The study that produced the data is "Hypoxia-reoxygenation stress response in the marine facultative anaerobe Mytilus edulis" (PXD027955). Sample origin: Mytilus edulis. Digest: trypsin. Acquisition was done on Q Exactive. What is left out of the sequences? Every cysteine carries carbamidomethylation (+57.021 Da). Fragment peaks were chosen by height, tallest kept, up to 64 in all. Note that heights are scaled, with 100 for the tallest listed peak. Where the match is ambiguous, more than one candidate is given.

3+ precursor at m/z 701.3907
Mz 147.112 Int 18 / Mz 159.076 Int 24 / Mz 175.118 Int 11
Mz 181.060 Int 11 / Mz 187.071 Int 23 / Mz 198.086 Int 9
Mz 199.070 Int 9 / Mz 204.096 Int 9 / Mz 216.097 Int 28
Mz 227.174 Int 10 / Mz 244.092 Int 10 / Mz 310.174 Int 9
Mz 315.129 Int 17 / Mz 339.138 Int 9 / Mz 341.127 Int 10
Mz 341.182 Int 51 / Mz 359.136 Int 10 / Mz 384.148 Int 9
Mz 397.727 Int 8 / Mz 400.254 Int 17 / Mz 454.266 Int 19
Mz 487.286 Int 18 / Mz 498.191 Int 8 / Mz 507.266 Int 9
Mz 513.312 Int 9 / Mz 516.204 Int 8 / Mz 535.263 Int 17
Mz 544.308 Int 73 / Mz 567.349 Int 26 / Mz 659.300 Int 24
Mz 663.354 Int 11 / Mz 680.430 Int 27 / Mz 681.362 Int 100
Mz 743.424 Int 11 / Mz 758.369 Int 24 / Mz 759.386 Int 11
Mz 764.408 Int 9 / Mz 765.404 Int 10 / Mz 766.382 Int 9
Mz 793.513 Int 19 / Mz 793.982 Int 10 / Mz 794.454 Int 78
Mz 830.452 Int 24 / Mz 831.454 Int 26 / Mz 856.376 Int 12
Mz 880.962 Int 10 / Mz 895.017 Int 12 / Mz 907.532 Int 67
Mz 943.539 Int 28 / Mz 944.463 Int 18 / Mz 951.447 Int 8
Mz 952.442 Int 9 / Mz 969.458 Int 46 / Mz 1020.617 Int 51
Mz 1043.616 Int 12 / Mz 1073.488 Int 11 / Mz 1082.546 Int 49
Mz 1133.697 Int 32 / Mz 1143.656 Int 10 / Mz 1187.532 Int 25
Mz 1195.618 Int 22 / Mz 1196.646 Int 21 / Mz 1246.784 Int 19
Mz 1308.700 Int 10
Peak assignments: [(147.112, "y1"), (159.076, "a2"), (187.071, "b2"), (198.086, "int(QS-H2O)"), (216.097, "int(QS)"), (227.174, "int(LL)"), (315.129, "b3"), (339.138, "int(HGSG)"), (341.182, "y7 2+"), (384.148, "b4-H2O"), (397.727, "y8 2+"), (400.254, "y4"), (454.266, "y9 2+"), (487.286, "y5"), (498.191, "b5-H2O"), (516.204, "b5"), (544.308, "y6"), (567.349, "y11 2+"), (663.354, "y7-H2O"), (680.430, "int(PDKLLI)"), (681.362, "y7"), (793.982, "y15 2+"), (794.454, "y8"), (856.376, "b8"), (907.532, "y9"), (951.447, "b9-H2O"), (952.442, "b9-NH3"), (969.458, "b9"), (1020.617, "y10"), (1082.546, "b10"), (1133.697, "y11"), (1195.618, "b11"), (1246.784, "y12"), (1308.700, "b12")]
Candidate peptides:
1. DAQSNPDKLLILIHGSGPVK (confidence 99%)
Modifications: none | Calculated monoisotopic mass: 2101.1532 Da | Mass error: -1.4 ppm | Intensity explained: 68% | Bonds covered: 13 of 19 | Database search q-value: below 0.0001 | Protein's organism: Mytilus edulis | Order not shown by the fragments: D1-A2, S4-N5, P6-K8, G17-V19